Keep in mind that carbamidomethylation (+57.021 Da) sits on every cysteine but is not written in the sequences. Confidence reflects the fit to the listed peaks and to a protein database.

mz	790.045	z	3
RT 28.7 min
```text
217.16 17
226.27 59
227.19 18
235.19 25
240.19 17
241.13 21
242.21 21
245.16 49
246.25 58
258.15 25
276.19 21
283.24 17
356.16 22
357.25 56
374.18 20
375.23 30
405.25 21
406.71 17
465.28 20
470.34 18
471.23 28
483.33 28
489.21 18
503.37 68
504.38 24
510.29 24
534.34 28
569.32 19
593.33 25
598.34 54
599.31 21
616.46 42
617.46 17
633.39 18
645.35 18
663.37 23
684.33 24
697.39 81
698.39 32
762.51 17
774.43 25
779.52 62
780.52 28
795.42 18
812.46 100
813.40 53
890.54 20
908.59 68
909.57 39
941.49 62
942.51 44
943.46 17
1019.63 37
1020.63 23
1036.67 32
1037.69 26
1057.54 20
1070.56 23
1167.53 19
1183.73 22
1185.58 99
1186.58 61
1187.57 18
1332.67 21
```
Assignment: AGPKEDVDEEDFQEYLKEVK
Certainty: 0.99
Alternative assignments: -
PTMs: none
Elemental formula: C104H158N24O39
Bond coverage: 15 of 19
Protein: Sigma 54 modulation/S30EA ribosomal protein C-terminal domain-containing protein (CHLRE_05g237450v5, A0A2K3DSW0)
Species: Chlamydomonas reinhardtii
Observed mass: 2367.113 Da
Order not shown by the fragments: A1-P3, K4-E5, V19-K20
Explained peaks: {"812.46": "b8", "1185.58": "b11", "697.39": "b7", "503.37": "y4", "908.59": "y7", "941.49": "b9", "779.52": "y6", "1186.58": "b11 M+1", "226.27": "b3", "246.25": "y2", "357.25": "y3-18", "598.34": "b6", "813.40": "b8 M+1", "942.51": "b9 M+1", "616.46": "y5", "909.57": "y7 M+1", "1019.63": "y8-17", "1036.67": "y8", "698.39": "b7 M+1", "375.23": "y3", "780.52": "y6 M+1", "483.33": "b5", "471.23": "b9^2", "1037.69": "y8 M+1", "593.33": "b11^2", "504.38": "y4 M+1", "1020.63": "y8-17 M+1", "1070.56": "b10", "1183.73": "y9", "599.31": "b6 M+1", "1332.67": "b12", "890.54": "y7-18", "465.28": "b5-18", "1167.53": "b11-18", "795.42": "b14^2 or b8-17", "617.46": "y5 M+1", "406.71": "b8^2", "762.51": "y6-17"}

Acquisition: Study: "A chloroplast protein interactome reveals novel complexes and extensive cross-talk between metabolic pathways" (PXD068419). The biological source of the sample is Chlamydomonas reinhardtii. Recorded for this sample: material: cells; genotype: expressing Venus-3xFLAG-tagged chloroplast protein; treatment: anti-FLAG affinity purification; medium: TP medium, air bubbling, 150 umol photons m-2 s-1 light; extract: FLAG pull-down eluate, in-gel tryptic digest. The proteins underwent trypsin digestion. The data come from Orbitrap Fusion Lumos. Expect fragment mass errors of up to 0.5 m/z.